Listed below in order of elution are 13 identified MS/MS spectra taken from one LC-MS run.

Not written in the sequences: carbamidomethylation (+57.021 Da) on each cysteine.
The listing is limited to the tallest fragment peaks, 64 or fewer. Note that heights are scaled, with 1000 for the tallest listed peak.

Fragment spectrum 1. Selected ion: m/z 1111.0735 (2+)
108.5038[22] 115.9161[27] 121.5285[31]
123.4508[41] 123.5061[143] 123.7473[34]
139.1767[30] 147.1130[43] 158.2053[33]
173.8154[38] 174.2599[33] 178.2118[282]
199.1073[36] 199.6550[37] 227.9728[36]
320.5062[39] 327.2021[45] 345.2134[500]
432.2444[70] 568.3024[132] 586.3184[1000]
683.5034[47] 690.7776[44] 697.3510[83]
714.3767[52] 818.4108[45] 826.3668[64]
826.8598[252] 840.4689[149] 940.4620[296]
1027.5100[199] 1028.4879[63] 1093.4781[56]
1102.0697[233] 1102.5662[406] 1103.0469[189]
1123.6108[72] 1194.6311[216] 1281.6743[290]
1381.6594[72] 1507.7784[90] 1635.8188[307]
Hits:
1) GLGLQRQSPWASPEQPGSPTK - 90%
Ion assignments:
147.1130,y1
199.1073,int(PT)
327.2021,y3-18
345.2134,y3
432.2444,y4
568.3024,y6-18
586.3184,y6
697.3510,y7-17
714.3767,y7
818.4108,b15^2
840.4689,b8
940.4620,y9
1027.5100,y10
1102.0697,precursor-18^2
1102.5662,precursor-17^2
1123.6108,b10
1194.6311,b11
1281.6743,b12
1381.6594,y13
1507.7784,b14
1635.8188,b15

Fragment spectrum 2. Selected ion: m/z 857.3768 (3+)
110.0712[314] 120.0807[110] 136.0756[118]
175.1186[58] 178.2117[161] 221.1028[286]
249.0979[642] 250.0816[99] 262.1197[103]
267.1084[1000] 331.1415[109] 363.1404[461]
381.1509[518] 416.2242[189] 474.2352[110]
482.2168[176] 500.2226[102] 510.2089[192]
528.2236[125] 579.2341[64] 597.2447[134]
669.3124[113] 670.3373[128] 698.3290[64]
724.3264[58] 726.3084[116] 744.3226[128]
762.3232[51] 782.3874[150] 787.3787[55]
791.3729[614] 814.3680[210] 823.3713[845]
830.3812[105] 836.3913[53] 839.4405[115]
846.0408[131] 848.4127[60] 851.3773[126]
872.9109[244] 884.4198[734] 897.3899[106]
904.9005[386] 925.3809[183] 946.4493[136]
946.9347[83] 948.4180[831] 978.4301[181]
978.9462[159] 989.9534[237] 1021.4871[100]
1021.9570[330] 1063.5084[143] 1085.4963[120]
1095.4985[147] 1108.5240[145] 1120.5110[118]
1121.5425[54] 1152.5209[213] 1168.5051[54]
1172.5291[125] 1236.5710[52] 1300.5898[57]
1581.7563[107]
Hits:
1) EHNFSFYPTFQSHPNSSM[+15.9949]PGSR - 99%
Ion assignments:
110.0712,Imm-H
120.0807,Imm-F
136.0756,Imm-Y
175.1186,y1
249.0979,b2-18
262.1197,int(NF)
267.1084,b2
363.1404,b3-18
381.1509,b3
416.2242,y4
474.2352,int(PTFQ)
500.2226,a4
510.2089,b4-18
528.2236,b4
597.2447,b5-18
698.3290,int(PTFQSH)
724.3264,y13^2
744.3226,b6-18
762.3232,b6
787.3787,y8-64
791.3729,y15-64^2
814.3680,y15-18^2
823.3713,y15^2
851.3773,y8
872.9109,y16-64^2
884.4198,y9-64
897.3899,a7
904.9005,y16^2
925.3809,b7
946.4493,y17-64^2
948.4180,y9
978.4301,y17^2
978.9462,y17^2 13C
989.9534,y18-64^2
1021.4871,y10-64
1021.9570,y18^2
1085.4963,y10
1095.4985,y19^2
1108.5240,y11-64
1120.5110,y20-64^2
1152.5209,y20^2
1172.5291,y11
1236.5710,y12-64
1300.5898,y12
1581.7563,y15-64

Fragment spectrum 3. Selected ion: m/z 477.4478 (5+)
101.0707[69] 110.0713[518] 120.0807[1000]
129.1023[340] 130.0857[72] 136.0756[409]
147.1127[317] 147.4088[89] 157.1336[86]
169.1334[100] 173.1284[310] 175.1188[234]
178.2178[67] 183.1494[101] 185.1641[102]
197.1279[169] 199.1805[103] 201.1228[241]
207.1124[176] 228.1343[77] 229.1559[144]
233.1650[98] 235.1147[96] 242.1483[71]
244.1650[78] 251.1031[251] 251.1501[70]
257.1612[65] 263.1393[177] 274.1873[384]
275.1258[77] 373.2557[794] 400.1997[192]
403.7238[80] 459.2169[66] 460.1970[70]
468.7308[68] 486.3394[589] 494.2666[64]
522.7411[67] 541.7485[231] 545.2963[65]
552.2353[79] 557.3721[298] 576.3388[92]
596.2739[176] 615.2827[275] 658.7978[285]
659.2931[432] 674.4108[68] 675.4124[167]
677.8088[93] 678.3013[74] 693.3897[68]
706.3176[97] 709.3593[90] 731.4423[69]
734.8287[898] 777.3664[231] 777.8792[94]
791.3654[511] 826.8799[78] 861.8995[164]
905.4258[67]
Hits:
1) HHNYLQNHFYGGLASSALVVR - 99%
Ion assignments:
101.0707,Imm-Q
110.0713,Imm-H
120.0807,Imm-F
136.0756,Imm-Y
175.1188,y1
228.1343,int(GGL)
242.1483,int(LQ)
257.1612,y2-17
274.1873,y2
275.1258,b2
373.2557,y3
486.3394,y4
522.7411,b8^2
552.2353,b4
557.3721,y5
596.2739,b9^2
677.8088,b10^2
678.3013,b10^2 13C
706.3176,b11^2
731.4423,y7
734.8287,b12^2
791.3654,b13^2
826.8799,b14^2
861.8995,b15-17^2

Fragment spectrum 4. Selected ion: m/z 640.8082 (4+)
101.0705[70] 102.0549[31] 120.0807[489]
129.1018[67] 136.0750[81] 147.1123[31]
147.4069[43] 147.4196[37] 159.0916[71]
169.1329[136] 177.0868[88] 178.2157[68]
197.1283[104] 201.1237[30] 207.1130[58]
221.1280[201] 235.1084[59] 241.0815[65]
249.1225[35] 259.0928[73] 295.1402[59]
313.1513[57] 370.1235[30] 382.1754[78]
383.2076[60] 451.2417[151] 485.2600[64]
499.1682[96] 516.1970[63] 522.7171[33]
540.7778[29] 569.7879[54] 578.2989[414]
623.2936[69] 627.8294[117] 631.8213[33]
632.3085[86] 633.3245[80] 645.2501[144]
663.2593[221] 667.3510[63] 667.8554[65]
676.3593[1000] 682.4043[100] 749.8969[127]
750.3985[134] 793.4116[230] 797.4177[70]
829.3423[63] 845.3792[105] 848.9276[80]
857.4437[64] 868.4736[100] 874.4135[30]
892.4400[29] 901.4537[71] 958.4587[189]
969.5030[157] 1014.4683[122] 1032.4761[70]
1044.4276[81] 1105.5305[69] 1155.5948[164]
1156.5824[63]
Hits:
1) QEEEFPSQSFPVWTADHLKER - 99%
Ion assignments:
101.0705,a1
102.0549,Imm-E
120.0807,Imm-F
159.0916,Imm-W
169.1329,int(PV-28)
197.1283,int(PV)
207.1130,int(SF-28)
235.1084,int(SF)
241.0815,b2-17
259.0928,int(EE)
295.1402,int(PSQ-18)
313.1513,int(PSQ)
370.1235,b3-17
383.2076,int(PVW)
451.2417,y11^3
485.2600,y8^2
499.1682,b4-17
516.1970,b4
569.7879,y9-17^2
578.2989,y9^2
627.8294,y10^2
633.3245,y16^3
645.2501,b5-18
663.2593,b5
667.3510,y11-18^2
667.8554,y11-17^2
676.3593,y11^2
682.4043,y5
749.8969,y12^2
750.3985,y12^2 13C
793.4116,y13^2
797.4177,y6
829.3423,b7-18
848.9276,y14-17^2
857.4437,y14^2
868.4736,y7
892.4400,y15-17^2
969.5030,y8
1044.4276,b9-18
1155.5948,y9
1156.5824,y9 13C

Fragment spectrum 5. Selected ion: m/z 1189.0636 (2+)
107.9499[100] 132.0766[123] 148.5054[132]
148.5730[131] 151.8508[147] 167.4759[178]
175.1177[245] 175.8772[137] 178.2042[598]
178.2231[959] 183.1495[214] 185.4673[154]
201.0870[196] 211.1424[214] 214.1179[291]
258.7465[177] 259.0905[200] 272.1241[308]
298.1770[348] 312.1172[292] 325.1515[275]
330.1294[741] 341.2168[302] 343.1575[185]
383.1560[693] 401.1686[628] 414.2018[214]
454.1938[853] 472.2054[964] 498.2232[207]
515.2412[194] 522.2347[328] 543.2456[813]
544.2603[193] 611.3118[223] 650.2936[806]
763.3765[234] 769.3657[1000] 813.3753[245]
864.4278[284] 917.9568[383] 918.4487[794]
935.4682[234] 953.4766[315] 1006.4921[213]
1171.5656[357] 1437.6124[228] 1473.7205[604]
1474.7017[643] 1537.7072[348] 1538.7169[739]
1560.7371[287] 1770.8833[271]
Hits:
1) EEAAAAPISPWTM[+15.9949]AATIQAM[+15.9949]ER - 99%
Ion assignments:
175.1177,y1
183.1495,int(PI-28)
201.0870,int(EA)
211.1424,int(PI)
214.1179,int(AAA)
259.0905,b2
272.1241,int(EAA)
298.1770,int(PIS)
312.1172,b3-18
330.1294,b3
343.1575,int(EAAA)
383.1560,b4-18
401.1686,b4
454.1938,b5-18
472.2054,b5
515.2412,a6
522.2347,y4
543.2456,b6
650.2936,y5
763.3765,y6
769.3657,y13^2
864.4278,y7
917.9568,y16^2
918.4487,y8-17
935.4682,y8
953.4766,y17^2
1006.4921,y9
1473.7205,y13-64
1474.7017,y13-64 13C
1537.7072,y13
1560.7371,y14-64
1770.8833,y16-64

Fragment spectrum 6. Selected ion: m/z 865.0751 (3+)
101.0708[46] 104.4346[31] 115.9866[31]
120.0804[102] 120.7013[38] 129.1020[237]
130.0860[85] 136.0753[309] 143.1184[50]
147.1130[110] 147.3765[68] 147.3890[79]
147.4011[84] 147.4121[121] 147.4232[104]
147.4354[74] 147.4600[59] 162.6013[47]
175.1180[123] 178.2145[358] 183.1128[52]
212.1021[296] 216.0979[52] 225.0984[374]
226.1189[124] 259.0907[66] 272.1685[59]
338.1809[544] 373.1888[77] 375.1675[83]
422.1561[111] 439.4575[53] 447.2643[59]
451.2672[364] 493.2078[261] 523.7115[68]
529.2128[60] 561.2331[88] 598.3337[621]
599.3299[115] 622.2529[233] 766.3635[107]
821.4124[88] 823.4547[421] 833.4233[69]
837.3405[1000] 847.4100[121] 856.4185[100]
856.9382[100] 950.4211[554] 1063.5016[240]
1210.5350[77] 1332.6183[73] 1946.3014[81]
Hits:
1) SHLIFPQPNYADM[+15.9949]LISQEGCEK - 99%
Ion assignments:
101.0708,Imm-Q
120.0804,Imm-F
129.1020,y1-18
130.0860,y1-17
136.0753,Imm-Y
147.1130,y1
212.1021,int(PN)
216.0979,int(SQ)
225.0984,b2
226.1189,int(PQ)
338.1809,b3
373.1888,int(FPQ)
375.1675,int(PNY)
451.2672,b4
493.2078,y4
561.2331,int(PNYAD)
598.3337,b5
599.3299,b5 13C
622.2529,y5
823.4547,b7
837.3405,y7
950.4211,y8
1063.5016,y9
1210.5350,y10
1332.6183,y12-64

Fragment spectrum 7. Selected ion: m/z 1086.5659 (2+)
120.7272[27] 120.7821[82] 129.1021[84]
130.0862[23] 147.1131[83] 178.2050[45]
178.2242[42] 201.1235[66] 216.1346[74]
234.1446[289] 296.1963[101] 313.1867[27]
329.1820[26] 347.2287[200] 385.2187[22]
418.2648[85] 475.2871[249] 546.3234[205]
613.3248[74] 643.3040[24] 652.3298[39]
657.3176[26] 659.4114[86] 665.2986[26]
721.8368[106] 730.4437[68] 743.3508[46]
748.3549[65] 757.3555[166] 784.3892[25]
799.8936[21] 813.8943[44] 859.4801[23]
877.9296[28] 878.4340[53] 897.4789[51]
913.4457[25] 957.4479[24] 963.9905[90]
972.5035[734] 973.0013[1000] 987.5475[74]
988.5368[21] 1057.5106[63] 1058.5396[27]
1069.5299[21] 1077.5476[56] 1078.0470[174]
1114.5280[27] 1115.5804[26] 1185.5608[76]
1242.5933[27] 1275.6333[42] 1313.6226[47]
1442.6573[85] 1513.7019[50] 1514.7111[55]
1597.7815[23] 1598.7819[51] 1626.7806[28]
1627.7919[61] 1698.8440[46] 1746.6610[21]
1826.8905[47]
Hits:
1) LDLRDNGLCGAGAEALAGALSK - 90%
Ion assignments:
129.1021,y1-18
130.0862,y1-17
147.1131,y1
201.1235,a2
216.1346,y2-18
234.1446,y2
313.1867,int(ALAG)
329.1820,int(GALS)
347.2287,y3
385.2187,int(DLR)
418.2648,y4
475.2871,y5
546.3234,y6
613.3248,b5
657.3176,b13^2
659.4114,y7
721.8368,b14^2
730.4437,y8
748.3549,b15-18^2
757.3555,b15^2
784.3892,b7
813.8943,b16^2
859.4801,y9
877.9296,b18^2
878.4340,b18^2 13C
897.4789,b8
913.4457,b19^2
963.9905,y20-17^2
972.5035,y20^2
973.0013,y20^2 13C
987.5475,y11
988.5368,y11 13C
1057.5106,b9
1077.5476,precursor-18^2
1078.0470,precursor-17^2
1114.5280,b10
1185.5608,b11
1242.5933,b12
1275.6333,y14
1313.6226,b13
1442.6573,b14
1513.7019,b15
1514.7111,b15 13C
1598.7819,a16
1626.7806,b16

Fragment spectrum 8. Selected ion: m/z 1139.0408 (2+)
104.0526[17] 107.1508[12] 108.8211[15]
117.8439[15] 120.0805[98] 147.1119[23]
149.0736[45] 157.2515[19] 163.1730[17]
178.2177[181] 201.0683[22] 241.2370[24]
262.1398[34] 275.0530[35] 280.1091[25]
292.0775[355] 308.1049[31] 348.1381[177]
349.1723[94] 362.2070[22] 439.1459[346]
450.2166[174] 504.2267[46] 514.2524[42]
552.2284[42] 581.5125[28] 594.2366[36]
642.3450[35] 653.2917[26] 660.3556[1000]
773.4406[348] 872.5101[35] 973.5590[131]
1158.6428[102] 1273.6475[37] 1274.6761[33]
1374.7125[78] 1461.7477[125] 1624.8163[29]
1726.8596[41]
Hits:
1) MCFITYSTDGQTVLPLTSDK - 99%
Ion assignments:
104.0526,Imm-M
120.0805,Imm-F
147.1119,y1
262.1398,y2
280.1091,int(CF-28)
292.0775,b2
308.1049,int(CF)
349.1723,y3
362.2070,int(FIT)
439.1459,b3
450.2166,y4
514.2524,int(PLTSD)
552.2284,b4
642.3450,y6-18
660.3556,y6
773.4406,y7
872.5101,y8
973.5590,y9
1158.6428,y11
1273.6475,y12
1374.7125,y13
1461.7477,y14
1624.8163,y15

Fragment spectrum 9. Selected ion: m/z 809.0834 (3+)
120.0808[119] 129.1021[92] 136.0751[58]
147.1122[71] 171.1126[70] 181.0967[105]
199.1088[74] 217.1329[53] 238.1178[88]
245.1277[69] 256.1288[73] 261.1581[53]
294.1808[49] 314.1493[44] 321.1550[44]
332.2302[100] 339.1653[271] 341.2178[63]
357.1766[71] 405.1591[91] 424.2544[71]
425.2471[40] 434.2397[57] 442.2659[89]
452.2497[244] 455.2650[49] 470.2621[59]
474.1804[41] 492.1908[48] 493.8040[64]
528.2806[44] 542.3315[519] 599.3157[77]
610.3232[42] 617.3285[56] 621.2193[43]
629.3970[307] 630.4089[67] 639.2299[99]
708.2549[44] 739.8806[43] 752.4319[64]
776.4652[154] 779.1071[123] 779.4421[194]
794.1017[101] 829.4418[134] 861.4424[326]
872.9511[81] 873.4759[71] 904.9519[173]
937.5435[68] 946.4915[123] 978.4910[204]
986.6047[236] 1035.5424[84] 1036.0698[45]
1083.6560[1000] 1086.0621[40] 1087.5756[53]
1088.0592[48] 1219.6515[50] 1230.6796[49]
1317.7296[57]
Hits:
1) TGPTIFSPFCSM[+15.9949]PPLFPTVGKK - 99%
Ion assignments:
120.0808,Imm-F
129.1021,y1-18
147.1122,y1
171.1126,int(PT-28)
181.0967,int(PT-18)
199.1088,int(PT)
217.1329,int(PF-28)
238.1178,b3-18
245.1277,int(PF)
256.1288,b3
261.1581,int(IF)
332.2302,y3
339.1653,b4-18
357.1766,b4
405.1591,int(PFC)
442.2659,a5
452.2497,b5-18
455.2650,int(PPLF)
470.2621,b5
492.1908,int(SPFC)
493.8040,y9^2
542.3315,y10^2
599.3157,b6-18
617.3285,b6
629.3970,y6
630.4089,y6 13C
639.2299,int(PFCSM[+15.9949])
776.4652,y7
829.4418,y15-64^2
861.4424,y15^2
872.9511,y16-64^2
904.9519,y16^2
946.4915,y17-64^2
978.4910,y17^2
986.6047,y9
1083.6560,y10
1230.6796,y11
1317.7296,y12

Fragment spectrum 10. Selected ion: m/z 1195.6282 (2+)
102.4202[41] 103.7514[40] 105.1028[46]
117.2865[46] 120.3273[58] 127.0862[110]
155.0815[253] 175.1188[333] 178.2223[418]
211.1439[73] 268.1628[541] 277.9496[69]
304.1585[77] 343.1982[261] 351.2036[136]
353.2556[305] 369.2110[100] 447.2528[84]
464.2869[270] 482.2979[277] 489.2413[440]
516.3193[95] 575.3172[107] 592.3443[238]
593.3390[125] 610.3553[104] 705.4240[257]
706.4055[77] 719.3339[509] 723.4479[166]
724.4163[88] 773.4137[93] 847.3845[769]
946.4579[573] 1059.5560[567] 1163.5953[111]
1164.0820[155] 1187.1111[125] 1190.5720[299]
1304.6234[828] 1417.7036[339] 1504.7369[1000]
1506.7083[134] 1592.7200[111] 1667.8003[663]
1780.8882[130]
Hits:
1) GPLLTQLYSLNMLVQTEGQER - 98%
Ion assignments:
127.0862,a2
155.0815,b2
175.1188,y1
211.1439,int(PL)
268.1628,b3
304.1585,y2
343.1982,int(LTQ)
464.2869,b5-18
482.2979,b5
489.2413,y4
592.3443,b6-18
593.3390,b6-17
610.3553,b6
705.4240,b7-18
706.4055,b7-17
719.3339,y6
723.4479,b7
847.3845,y7
946.4579,y8
1059.5560,y9
1187.1111,precursor-17^2
1190.5720,y10
1304.6234,y11
1417.7036,y12
1504.7369,y13
1667.8003,y14
1780.8882,y15

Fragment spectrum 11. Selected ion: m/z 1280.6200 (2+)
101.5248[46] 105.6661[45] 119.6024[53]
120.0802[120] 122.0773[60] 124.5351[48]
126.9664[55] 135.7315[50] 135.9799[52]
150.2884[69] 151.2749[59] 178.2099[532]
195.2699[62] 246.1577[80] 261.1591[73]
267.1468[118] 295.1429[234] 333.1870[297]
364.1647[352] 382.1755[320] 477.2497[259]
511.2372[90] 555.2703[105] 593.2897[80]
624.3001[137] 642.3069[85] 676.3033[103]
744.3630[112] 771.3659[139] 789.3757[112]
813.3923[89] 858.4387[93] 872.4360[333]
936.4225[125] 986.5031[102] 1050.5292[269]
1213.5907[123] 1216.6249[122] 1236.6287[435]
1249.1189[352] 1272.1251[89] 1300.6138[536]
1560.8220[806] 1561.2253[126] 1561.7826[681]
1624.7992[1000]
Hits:
1) FFSFFLM[+15.9949]PQVSYGASM[+15.9949]ELLSAR - 90%
Ion assignments:
120.0802,Imm-F
246.1577,y2
261.1591,int(FL)
267.1468,a2
295.1429,b2
333.1870,y3
364.1647,b3-18
382.1755,b3
511.2372,b4-18
555.2703,int(FFLM[+15.9949])
642.3069,y12-17^2
676.3033,b5
771.3659,b6-18
789.3757,b6
872.4360,b7-64
936.4225,b7
1050.5292,y10
1213.5907,y11
1236.6287,y12-64
1272.1251,precursor-17^2
1300.6138,y12
1624.7992,y15

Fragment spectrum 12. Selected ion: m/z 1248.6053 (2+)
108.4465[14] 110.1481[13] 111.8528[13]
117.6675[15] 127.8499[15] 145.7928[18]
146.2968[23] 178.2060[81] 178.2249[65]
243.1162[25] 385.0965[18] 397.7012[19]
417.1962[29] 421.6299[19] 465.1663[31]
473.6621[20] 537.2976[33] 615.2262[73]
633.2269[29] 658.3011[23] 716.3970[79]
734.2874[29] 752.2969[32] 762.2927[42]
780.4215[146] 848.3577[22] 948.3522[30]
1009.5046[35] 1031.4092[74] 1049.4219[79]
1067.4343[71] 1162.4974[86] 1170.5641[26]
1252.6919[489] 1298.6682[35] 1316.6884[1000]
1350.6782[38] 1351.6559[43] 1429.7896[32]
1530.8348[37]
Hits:
1) SLDSDDFWTIPPLTQPFM[+15.9949]LEK - 90%
Ion assignments:
465.1663,int(SDDF)
537.2976,int(PPLTQ)
615.2262,b6-18
633.2269,b6
716.3970,y6-64
762.2927,b7-18
780.4215,y6
948.3522,b8-18
1009.5046,y8
1049.4219,b9-18
1067.4343,b9
1162.4974,b10-18
1252.6919,y11-64
1298.6682,y11-18
1316.6884,y11
1429.7896,y12
1530.8348,y13

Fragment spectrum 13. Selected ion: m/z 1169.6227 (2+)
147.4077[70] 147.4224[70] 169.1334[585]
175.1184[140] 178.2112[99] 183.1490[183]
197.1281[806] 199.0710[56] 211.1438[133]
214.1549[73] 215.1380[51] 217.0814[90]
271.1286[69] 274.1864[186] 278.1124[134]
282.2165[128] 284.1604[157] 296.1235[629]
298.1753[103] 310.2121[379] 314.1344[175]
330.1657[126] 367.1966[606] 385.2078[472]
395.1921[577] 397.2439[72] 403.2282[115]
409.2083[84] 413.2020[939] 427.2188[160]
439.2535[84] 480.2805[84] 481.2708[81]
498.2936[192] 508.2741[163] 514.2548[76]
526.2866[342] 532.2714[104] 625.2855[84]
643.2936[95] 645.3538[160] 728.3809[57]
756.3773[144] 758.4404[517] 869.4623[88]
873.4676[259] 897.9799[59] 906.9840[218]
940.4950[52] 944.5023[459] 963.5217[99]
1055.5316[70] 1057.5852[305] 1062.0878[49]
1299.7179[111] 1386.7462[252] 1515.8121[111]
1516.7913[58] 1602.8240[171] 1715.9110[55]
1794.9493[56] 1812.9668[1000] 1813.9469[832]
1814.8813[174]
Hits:
1) ESPVIPLSESELLADILEEVR - 99%
Ion assignments:
169.1334,int(PV-28)
175.1184,y1
183.1490,int(IP-28)
197.1281,int(PV)
199.0710,b2-18
211.1438,int(IP)
217.0814,b2
274.1864,y2
284.1604,int(SPV)
296.1235,b3-18
298.1753,int(PLS)
310.2121,int(PVI)
314.1344,b3
330.1657,int(LSE)
385.2078,a4
395.1921,b4-18
397.2439,int(SPVI)
403.2282,y3
413.2020,b4
427.2188,int(PLSE)
498.2936,a5
508.2741,b5-18
514.2548,y4-18
526.2866,b5
532.2714,y4
643.2936,int(PLSESE)
645.3538,y5
758.4404,y6
873.4676,y7
897.9799,y16-18^2
906.9840,y16^2
944.5023,y8
963.5217,y17^2
1057.5852,y9
1299.7179,y11
1386.7462,y12
1602.8240,y14
1715.9110,y15
1794.9493,y16-18
1812.9668,y16
1813.9469,y16 13C

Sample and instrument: Sample details: run type: standard; material: synthetic tryptic peptide pool. Instrument: Orbitrap Fusion ETD; fragmentation: HCD. Origin: chemical peptide synthesis.